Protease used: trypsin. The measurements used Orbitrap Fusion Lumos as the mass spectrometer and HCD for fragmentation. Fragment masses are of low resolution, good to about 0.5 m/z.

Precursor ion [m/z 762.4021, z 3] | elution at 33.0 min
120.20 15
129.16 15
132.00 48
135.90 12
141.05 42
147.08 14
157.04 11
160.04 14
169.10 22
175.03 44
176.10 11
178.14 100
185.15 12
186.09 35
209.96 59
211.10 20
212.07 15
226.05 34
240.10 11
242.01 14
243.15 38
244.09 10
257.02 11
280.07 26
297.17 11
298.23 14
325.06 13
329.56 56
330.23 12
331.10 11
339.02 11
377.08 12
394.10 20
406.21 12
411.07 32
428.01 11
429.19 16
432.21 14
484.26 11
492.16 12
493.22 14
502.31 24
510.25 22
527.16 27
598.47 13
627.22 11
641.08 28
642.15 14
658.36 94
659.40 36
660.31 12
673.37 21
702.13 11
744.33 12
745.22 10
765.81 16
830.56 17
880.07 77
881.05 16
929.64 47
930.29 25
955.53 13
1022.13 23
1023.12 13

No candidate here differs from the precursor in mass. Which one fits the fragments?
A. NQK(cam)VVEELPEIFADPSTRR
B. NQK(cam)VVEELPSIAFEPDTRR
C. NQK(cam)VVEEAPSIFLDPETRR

The answer is C.

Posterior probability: 90%
Peak labels: 120.20 [imm. F], 157.04 [y(1)-H2O], 175.03 [y(1)], 226.05 [b(2)-NH3], 243.15 [b(2)], 329.56 [y(5) 2+], 428.01 [b(3)], 432.21 [y(3)], 510.25 [b(4)-NH3], 527.16 [b(4)], 627.22 [b(11) 2+], 658.36 [y(5)], 659.40 [y(5) isotope], 765.81 [y(13) 2+], 830.56 [y(14) 2+], 880.07 [y(15) 2+], 929.64 [y(16) 2+], 955.53 [b(8)], 1022.13 [y(17) 2+]